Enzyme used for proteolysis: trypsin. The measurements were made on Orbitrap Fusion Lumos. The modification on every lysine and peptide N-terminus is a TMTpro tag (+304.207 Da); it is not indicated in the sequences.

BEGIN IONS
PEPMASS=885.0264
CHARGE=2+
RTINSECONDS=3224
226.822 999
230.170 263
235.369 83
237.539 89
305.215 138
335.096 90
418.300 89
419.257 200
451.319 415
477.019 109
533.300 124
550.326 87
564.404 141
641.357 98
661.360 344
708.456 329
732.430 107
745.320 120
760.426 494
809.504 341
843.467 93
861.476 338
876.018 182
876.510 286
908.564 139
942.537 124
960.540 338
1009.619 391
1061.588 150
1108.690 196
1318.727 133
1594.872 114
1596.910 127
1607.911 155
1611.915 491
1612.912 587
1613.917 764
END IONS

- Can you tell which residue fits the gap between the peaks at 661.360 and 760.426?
  Subtraction gives 99.066, which matches the residue mass of valine (V) (99.068).

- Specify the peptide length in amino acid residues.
  It contains 11 residues.

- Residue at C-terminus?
  That is lysine (K).

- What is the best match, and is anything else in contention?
  NNQVTVTGSLK
Chance of being right: 99%

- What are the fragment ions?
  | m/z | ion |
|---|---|
| 760.43 | b4 |
| 451.32 | y1 |
| 1009.62 | y7 |
| 661.36 | b3 |
| 809.50 | y5 |
| 861.48 | b5 |
| 960.54 | b6 |
| 708.46 | y4 |
| 876.51 | parent-NH3(2+) |
| 419.26 | b1 |
| 1108.69 | y8 |
| 876.02 | parent-H2O(2+) |
| 1061.59 | b7 |
| 564.40 | y2 |
| 908.56 | y6 |
| 305.22 | intact tag |
| 1318.73 | b10 |
| 942.54 | b6-H2O |
| 533.30 | b2 |
| 732.43 | a4 |
| 843.47 | b5-H2O |

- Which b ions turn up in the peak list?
  b1, b2, b3, b4, b5, b6, b7 and b10.

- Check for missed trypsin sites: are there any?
  None were missed.

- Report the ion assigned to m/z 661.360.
  The peak at m/z 661.360 is assigned to b3, which represents the first 3 residues (NNQ), charge 1+.

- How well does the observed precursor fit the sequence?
  Theoretical m/z 885.0243; mass error +2.4 ppm.